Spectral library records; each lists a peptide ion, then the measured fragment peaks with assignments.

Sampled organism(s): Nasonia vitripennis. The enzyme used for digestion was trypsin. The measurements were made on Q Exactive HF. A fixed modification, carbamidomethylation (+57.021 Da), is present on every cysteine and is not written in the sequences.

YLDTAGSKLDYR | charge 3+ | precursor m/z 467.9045
110.0715 11
120.0810 17
129.1023 26
130.0861 8
136.0757 100 imm(Y)
145.0972 8
147.1131 14
166.0860 8
173.0921 8
173.1285 9
175.1192 11 y1
183.1128 18
193.0971 60
199.1804 7
200.1392 10
201.1233 13
221.0922 13
228.1342 5
244.1658 13
245.0952 16
249.1594 31 a2
310.1757 6
335.1344 15
338.1821 46 y2
424.2557 8
430.2766 4
488.2543 41
505.7668 5 y9²⁺
537.3385 5
563.2806 15 y10²⁺
579.2806 5
601.3372 9
619.8243 7 y11²⁺
651.3835 9
698.3557 8
715.3804 20
735.3209 5
788.3742 8
838.4398 10 y7
909.4821 5 y8
Reliability: very high, 99%

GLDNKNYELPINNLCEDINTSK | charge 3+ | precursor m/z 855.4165
183.1489 32 LP-CO internal
211.1433 17 LP internal
229.0922 11 NN internal
234.1449 18 y2
325.1859 27 PIN internal
335.1937 13 y3
385.0999 10
439.2297 18 PINN internal
449.2347 27 y4
552.3123 15 PINNL internal
562.3195 17 y5
572.7811 10 b10²⁺
677.3482 22 y6
750.8528 21 y13-NH3²⁺
759.3680 33 y13²⁺
788.3662 11 b7-NH3
805.3891 17 b7
806.3862 38 y7
846.4060 10
877.4017 14
917.3919 12 b8-NH3
934.4243 36 b8
966.4161 100 y8
1013.4773 12
1029.5055 14 b9-H2O
1030.4778 29 b9-NH3
1047.5078 98 b9
1079.5042 31 y9
1082.5228 10
1134.5232 12
1193.5455 35 y10
1257.6541 14 b11
1258.6365 10
1290.5657 18 y11-NH3
1307.5873 48 y11
1324.6761 12
1420.6737 10 y12
1500.6920 10 y13-NH3
1517.7318 17 y13
1518.7120 11
Reliability: very high, 99%

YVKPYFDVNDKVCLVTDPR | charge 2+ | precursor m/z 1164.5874
175.1186 4 y1
235.1431 4 a2
254.1608 1 y2-H2O
255.1429 2 y2-NH3
263.1385 2 b2
272.1705 100 y2
523.2164 3 PYFD internal
539.2805 2
587.3128 2 y5
798.4146 2 b6
851.3545 2
860.4265 3 y7
913.4379 2 b7
959.4915 2 y8
969.4727 18 y16²⁺
979.4520 2
1012.5072 1 b8
1033.5178 8 y17²⁺
1078.5217 2
1087.5902 5 y9
1144.5879 2
1156.0785 2 prec-NH3²⁺
1202.6255 1 y10
1241.5775 3 b10
1316.6580 4 y11
1406.6479 1
1415.7272 4 y12
1450.7042 2
1468.7463 2 b12
1530.7581 3 y13
1666.7714 14
1677.8380 2 y14
1794.8774 3
1840.9205 3 b15
1842.8888 1
1937.9454 9 y16
1939.9188 5
2038.9973 1 b17-H2O
2039.9944 2 b17-NH3
2057.0071 23 b17
Reliability: very high, 99%

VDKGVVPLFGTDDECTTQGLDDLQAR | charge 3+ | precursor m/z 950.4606
211.1432 9 PL internal
246.1560 13 y2
256.1647 5 GVV internal
343.1956 5 b3
374.2142 12 y3
384.2585 10 KGVV internal
400.2178 6 b4
471.2930 7 a5
487.2982 19 y4
499.2882 30 b5
527.2762 5
570.3611 11 a6
580.3461 4 b6-H2O
598.3548 64 b6
602.3250 19 y5
631.3054 8 PLFGTD internal
717.3518 35 y6
746.3328 11
808.4911 10 b8
830.4365 20 y7
875.3737 8
887.4568 100 y8
955.5557 13 b9
997.4972 5 y9-H2O
998.4932 19 y9-NH3
1015.5157 27 y9
1035.4056 5
1116.5627 31 y10
1117.9945 6 y20-NH3²⁺
1118.4680 7
1126.5123 19 y20²⁺
1136.4484 4
1211.6195 4 b12-NH3
1217.6107 22 y11
1310.6858 6
1343.7042 4
1365.5513 6
1377.6437 11 y12
1472.7164 7 b14
1894.8208 5 y17
Reliability: very high, 99%

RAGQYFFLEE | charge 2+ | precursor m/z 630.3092
87.1003 9
101.0711 10 imm(Q)
102.0552 25 imm(E)
110.0712 24
120.0808 100 imm(F)
129.1020 73
130.0496 13 y1-H2O
130.0863 14
136.0754 50 imm(Y)
143.1178 9
147.1122 22
148.0603 27 y1
159.0917 10
173.1282 21
175.1192 25
199.1805 28
201.1227 17
215.1387 12 LE-CO internal
216.0973 20
227.1751 17
233.1641 11 FL-CO internal
241.0811 17
243.1328 27 LE internal
244.1651 13
259.0918 50 y2-H2O
261.1592 11 FL internal
277.1031 10 y2
402.2800 11
534.2997 13
576.2849 14 b5
671.3861 8
695.3597 9 a6
723.3560 38 b6
784.4639 9
815.4367 9
842.4335 22 a7
870.4240 51 b7
955.5200 33
983.5104 27 b8
1112.5469 12 b9
Reliability: very high, 99%